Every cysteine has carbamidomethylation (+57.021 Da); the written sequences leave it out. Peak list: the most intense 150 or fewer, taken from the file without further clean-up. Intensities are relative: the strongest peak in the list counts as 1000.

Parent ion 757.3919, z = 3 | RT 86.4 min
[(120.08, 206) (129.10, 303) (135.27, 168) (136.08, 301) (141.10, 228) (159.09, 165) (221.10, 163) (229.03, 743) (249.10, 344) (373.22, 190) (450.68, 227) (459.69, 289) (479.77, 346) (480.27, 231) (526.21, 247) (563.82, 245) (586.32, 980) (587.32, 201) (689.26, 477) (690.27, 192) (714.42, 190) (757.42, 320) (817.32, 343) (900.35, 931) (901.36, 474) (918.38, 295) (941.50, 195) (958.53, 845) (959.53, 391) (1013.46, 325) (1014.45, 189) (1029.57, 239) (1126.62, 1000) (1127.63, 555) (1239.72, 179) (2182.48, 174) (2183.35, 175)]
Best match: [-17.0265]-QHYNYQTILPAPFKPLNDK [99%]
PTMs: cyclisation to pyroglutamate on the N-terminus; Molecular formula: C107H156N26O29; Calculated mass: 2269.1532 Da; Precursor error: +0.3 ppm; Share of listed intensity explained: 83%; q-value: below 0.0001; Measured neutral mass: 2269.154 Da; Residues whose order the peaks leave open: Q1-H2, Y3-N4, P12-F13, P15-K19
Peak annotations:
120.08: immonium F
129.10: y1-H2O+
136.08: immonium Y
221.10: a2+
249.10: b2+
373.22: internal-PFK
450.68: b7-H2O++
459.69: b7++
479.77: y8++
480.27: y8++ iso1
526.21: b4+
563.82: y10++
586.32: y5+
587.32: y5+ iso1
689.26: b5+
690.27: b5+ iso1
714.42: y6+
817.32: b6+
900.35: b7-H2O+
901.36: b7-H2O+ iso1
918.38: b7+
941.50: y8-NH3+
958.53: y8+
959.53: y8+ iso1
1013.46: b8-H2O+
1029.57: y9+
1126.62: y10+
1127.63: y10+ iso1
1239.72: y11+

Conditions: Sample source (organism): Homo sapiens. The sample: material: frontal cortex; clinical group: Alzheimer's disease. Proteins were proteolysed with trypsin. The measurements used Orbitrap Eclipse as the mass spectrometer and HCD for fragmentation.